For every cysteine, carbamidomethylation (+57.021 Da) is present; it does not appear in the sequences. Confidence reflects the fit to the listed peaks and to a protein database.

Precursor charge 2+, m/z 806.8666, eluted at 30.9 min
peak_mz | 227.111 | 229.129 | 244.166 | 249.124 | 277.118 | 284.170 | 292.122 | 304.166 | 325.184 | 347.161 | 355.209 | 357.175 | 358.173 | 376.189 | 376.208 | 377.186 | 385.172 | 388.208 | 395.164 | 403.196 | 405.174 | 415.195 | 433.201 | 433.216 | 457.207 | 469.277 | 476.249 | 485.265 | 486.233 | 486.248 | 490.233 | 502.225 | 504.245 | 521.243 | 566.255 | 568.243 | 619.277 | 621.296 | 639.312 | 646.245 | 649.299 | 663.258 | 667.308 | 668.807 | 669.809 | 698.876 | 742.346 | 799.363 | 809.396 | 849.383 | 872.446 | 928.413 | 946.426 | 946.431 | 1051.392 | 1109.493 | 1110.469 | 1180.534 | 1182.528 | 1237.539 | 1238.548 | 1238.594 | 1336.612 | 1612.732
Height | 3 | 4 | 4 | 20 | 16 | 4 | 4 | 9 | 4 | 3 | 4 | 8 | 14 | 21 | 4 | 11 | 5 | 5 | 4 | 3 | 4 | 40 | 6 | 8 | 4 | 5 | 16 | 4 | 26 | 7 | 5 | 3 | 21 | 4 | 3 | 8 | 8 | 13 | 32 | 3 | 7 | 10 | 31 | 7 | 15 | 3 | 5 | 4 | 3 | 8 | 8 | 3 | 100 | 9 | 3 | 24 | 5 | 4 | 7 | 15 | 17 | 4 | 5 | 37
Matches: {"EFVGAYPSYDEAHK": 0.99}
Modified residues: none
Theoretical neutral mass: 1611.7205 Da
Intensity explained: 72%
Protein match: Inositol monophosphatase (CCNA_00309, A0A0H3C6H7)
Protein positions: 33-46
Protein's organism: Caulobacter vibrioides
Order not shown by the fragments: S8-E11, H13-K14
Fragment annotation:
* 946.43 = y8
* 415.20 = b4-H2O
* 1612.73 = precursor
* 639.31 = a6
* 667.31 = b6
* 486.23 = b5-H2O
* 1109.49 = y9
* 376.19 = b3
* 504.25 = b5
* 249.12 = a2
* 1238.55 = y11 isotope
* 476.25 = a5
* 277.12 = b2
* 1237.54 = y11
* 358.17 = b3-H2O
* 663.26 = int. PSYDEA
* 304.17 = int. FVG
* 619.28 = y11(2+)
* 849.38 = y7
* 668.81 = y12(2+)
* 649.30 = b6-H2O
* 433.20 = b4
* 742.35 = y13(2+)
* 1336.61 = y12
* 355.21 = y3
* 1180.53 = y10
* 284.17 = y2
* 928.41 = y8-H2O

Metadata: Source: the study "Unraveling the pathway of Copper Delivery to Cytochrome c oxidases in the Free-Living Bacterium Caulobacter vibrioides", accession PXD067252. Taxon: Caulobacter vibrioides NA1000. Sample details: strain: NA1000; material: whole cells. Proteolytic enzyme: trypsin. Measurements were performed with timsTOF Pro as the instrument.